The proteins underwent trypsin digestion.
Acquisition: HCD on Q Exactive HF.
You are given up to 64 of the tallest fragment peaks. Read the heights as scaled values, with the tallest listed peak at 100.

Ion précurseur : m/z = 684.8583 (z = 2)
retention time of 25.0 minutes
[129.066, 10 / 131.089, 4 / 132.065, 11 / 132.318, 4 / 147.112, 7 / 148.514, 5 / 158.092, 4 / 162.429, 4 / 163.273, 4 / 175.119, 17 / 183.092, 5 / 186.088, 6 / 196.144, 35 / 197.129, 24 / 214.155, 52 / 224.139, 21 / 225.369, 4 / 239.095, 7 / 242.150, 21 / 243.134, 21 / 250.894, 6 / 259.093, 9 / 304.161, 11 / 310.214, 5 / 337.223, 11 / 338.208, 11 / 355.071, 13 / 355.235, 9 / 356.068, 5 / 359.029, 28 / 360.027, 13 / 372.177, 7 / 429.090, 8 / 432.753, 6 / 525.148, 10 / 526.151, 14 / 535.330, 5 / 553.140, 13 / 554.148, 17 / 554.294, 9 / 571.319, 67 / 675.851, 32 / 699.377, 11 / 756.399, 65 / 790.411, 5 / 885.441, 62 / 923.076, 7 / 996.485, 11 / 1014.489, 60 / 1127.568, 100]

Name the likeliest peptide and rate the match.
QILEEGQPAVER, secure, 99%

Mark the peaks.
- 175.119: y1
- 304.161: y2
- 571.319: y5
- 699.377: y6
- 756.399: y7
- 885.441: y8
- 1014.489: y9
- 1127.568: y10
- 242.150: b2
- 355.235: b3
- 158.092: y1-NH3
- 554.294: y5-NH3
- 224.139: b2-H2O
- 337.223: b3-H2O
- 338.208: b3-NH3
- 214.155: a2
- 675.851: parent-H2O++
- 186.088: internal-GQ
- 243.134: internal-LE
- 259.093: internal-EE
- 372.177: internal-LEE

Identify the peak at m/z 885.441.
That's y8 at m/z 885.441, in other words the last 8 residues (EGQPAVER), charge 1+.

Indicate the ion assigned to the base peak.
m/z: 1127.568 | Ion: y10 | Description: the last 10 residues (LEEGQPAVER), charge 1+